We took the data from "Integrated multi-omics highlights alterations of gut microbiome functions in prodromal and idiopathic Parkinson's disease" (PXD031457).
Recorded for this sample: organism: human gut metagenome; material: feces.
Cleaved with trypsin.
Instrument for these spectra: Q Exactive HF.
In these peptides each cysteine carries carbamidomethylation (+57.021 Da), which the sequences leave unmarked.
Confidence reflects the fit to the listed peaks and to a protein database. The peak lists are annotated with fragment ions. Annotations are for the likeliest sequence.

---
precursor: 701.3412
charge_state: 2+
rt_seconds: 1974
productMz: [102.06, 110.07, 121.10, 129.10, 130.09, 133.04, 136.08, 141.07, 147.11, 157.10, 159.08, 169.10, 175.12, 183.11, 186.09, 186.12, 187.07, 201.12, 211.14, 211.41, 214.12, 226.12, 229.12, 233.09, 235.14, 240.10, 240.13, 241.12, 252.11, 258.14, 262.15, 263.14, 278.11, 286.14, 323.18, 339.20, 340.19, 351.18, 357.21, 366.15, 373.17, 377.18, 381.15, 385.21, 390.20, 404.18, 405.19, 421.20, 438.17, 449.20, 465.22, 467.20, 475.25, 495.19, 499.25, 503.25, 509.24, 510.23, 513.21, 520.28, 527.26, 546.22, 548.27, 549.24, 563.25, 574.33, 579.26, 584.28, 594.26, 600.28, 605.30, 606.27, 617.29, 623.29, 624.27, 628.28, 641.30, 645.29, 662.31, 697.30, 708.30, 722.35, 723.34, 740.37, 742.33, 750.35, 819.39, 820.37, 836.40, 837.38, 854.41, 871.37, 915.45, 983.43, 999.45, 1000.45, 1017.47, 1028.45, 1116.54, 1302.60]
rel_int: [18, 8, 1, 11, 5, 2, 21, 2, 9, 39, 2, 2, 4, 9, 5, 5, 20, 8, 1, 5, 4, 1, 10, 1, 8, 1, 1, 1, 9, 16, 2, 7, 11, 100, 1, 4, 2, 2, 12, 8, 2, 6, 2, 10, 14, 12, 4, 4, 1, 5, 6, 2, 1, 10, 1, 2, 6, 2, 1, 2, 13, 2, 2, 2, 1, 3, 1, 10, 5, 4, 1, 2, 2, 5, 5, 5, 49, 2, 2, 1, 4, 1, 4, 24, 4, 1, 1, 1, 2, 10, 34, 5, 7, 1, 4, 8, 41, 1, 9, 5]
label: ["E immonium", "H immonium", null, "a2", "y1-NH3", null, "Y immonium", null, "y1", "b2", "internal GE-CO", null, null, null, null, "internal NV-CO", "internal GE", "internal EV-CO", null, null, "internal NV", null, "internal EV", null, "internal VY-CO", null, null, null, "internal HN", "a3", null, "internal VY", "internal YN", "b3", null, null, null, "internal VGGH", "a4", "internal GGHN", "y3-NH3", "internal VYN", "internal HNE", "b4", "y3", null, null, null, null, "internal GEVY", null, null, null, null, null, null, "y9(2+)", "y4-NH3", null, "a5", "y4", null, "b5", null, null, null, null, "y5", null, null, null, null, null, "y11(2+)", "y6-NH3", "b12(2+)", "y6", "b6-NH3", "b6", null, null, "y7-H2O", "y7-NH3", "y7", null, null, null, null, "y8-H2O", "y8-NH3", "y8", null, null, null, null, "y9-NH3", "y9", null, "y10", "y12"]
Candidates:
- VGEVYNVGGHNEK (confidence 99%)
Mods: none
Molecular formula: C60H92N18O21
Monoisotopic mass: 1400.6684 Da
Error: -0.4 ppm
Explained intensity: 81%
Observed mass: 1400.668 Da